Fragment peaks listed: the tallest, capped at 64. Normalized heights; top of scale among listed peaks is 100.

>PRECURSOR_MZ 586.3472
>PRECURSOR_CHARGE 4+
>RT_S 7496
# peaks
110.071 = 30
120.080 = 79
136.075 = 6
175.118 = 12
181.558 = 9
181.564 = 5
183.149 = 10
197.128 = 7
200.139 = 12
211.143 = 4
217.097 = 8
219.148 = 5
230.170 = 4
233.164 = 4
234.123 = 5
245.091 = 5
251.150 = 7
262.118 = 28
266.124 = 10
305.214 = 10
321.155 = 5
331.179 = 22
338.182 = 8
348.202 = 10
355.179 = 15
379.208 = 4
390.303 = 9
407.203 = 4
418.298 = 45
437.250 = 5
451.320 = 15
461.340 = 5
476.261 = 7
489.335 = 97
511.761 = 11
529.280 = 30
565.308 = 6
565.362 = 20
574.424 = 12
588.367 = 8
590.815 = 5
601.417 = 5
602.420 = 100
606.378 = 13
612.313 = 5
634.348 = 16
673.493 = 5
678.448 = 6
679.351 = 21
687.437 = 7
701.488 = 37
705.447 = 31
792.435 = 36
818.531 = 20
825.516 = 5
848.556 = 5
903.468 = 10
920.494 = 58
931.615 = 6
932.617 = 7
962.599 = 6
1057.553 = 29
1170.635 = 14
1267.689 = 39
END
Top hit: (+304.21)-LALVFNIPLHQINQVYR, confident, 99%
Modified residues: a TMTpro tag on the N-terminus; Molecular formula: C104[13C]7H177N27[15N]2O26; Monoisotopic mass: 2341.3595 Da; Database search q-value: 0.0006; From protein: Upstream-binding protein 1 (UBP1, Q9NZI7); Location: 482-498; Species: Homo sapiens; Measured neutral mass: 2341.360 Da
Interpreted peaks: b3 (602.420) | b2 (489.335) | immonium F (120.080) | y7 (920.494) | b1 (418.298) | y10 (1267.689) | b4 (701.488) | y6 (792.435) | immonium H (110.071) | y8++ (529.280) | y8 (1057.553) | int(FN) (262.118) | y5 (679.351) | y10++ (634.348) | y9 (1170.635) | a3 (574.424) | y1 (175.118) | int(HQ) (266.124) | cleaved tag (305.214) | int(IP-CO) (183.149) | y7-NH3 (903.468) | int(PLH) (348.202) | a1 (390.303) | y2 (338.182) | int(LH) (251.150) | int(PLHQ) (476.261) | y4 (565.308) | immonium Y (136.075) | b6 (962.599) | b5 (848.556) | y3 (437.250) | int(FN-CO) (234.123) | y2-NH3 (321.155) | a4 (673.493) | a2 (461.340) | int(LHQ) (379.208) | int(IP) (211.143)

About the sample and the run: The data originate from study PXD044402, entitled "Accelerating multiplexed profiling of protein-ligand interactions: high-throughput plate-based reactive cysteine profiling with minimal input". The sample was taken from Homo sapiens. Proteolysis: trypsin. The fragmentation method was HCD, and the measurements were made on Orbitrap Eclipse.